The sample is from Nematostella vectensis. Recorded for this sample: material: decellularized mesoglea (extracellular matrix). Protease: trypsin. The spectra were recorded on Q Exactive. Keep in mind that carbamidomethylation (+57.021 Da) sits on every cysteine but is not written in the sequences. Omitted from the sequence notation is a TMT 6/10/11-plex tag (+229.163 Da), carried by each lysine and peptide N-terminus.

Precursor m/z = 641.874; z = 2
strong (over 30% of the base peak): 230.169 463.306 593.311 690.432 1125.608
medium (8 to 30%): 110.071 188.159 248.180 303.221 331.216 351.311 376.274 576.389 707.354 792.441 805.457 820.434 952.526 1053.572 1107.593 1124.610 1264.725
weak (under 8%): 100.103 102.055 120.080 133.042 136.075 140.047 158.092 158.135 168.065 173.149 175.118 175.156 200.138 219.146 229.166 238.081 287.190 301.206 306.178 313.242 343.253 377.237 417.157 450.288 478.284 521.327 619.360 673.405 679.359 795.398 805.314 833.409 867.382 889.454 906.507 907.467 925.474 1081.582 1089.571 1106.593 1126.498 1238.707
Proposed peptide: TFDNISK
Match probability: 99%
Protein's organism: Nematostella vectensis
Neutral mass: 1281.733 Da
Residues whose order the peaks leave open: none
Annotated peaks: [(120.080, "F immonium"), (230.169, "tag ion"), (303.221, "a1"), (331.216, "b1"), (376.274, "y1"), (450.288, "a2"), (463.306, "y2"), (478.284, "b2"), (576.389, "y3"), (593.311, "b3"), (673.405, "y4-NH3"), (679.359, "a4"), (690.432, "y4"), (707.354, "b4"), (792.441, "a5"), (805.457, "y5"), (820.434, "b5"), (889.454, "b6-H2O"), (907.467, "b6"), (952.526, "y6")]